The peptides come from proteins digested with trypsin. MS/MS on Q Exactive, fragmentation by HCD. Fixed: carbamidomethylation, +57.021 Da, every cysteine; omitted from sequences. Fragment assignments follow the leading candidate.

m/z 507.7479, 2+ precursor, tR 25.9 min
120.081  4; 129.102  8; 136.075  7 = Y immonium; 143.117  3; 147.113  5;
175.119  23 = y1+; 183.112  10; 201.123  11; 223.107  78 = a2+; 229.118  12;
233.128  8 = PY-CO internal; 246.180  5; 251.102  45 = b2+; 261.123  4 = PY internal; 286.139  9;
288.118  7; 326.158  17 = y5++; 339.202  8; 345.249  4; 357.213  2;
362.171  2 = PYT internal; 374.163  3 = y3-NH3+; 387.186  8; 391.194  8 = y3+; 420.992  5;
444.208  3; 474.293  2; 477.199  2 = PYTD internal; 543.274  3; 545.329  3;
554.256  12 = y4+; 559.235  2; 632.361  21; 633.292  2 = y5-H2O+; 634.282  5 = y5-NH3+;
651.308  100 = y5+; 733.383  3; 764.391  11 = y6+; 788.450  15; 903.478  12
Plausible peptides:
  SYIPYTDR, probability 99%
Calculated mass: 1013.4818 Da
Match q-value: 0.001
Observed mass: 1013.481 Da
Residues the ladder does not order: S1-Y2, T6-D7